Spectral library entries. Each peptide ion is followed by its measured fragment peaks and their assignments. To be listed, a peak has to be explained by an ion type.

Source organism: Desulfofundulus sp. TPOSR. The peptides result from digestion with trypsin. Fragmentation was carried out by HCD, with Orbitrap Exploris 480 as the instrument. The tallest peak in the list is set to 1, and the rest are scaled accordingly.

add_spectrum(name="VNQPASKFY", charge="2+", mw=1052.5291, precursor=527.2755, mzs=[101.071,120.081,136.076,169.098,182.083,186.125,197.093,214.120,216.135,243.110,256.131,325.151,329.149,342.180,384.227,411.713,457.249,531.295,544.279,615.320,712.370,822.422], intensities=[0.51,0.28,0.17,0.14,0.22,0.08,0.15,0.48,0.30,0.21,0.12,0.10,0.10,0.21,0.38,0.32,0.15,0.34,0.18,0.14,1.00,0.11], annotation=["imm. Q","imm. F","imm. Y","PA internal","y1","a2","b2-NH3","b2","SK internal","NQ internal","PAS internal","b3-NH3","y2","b3","PASK internal","y7-H2O++","y3","PASKF internal","y4","y5","y6","y7-H2O"])
Est. probability: 0.99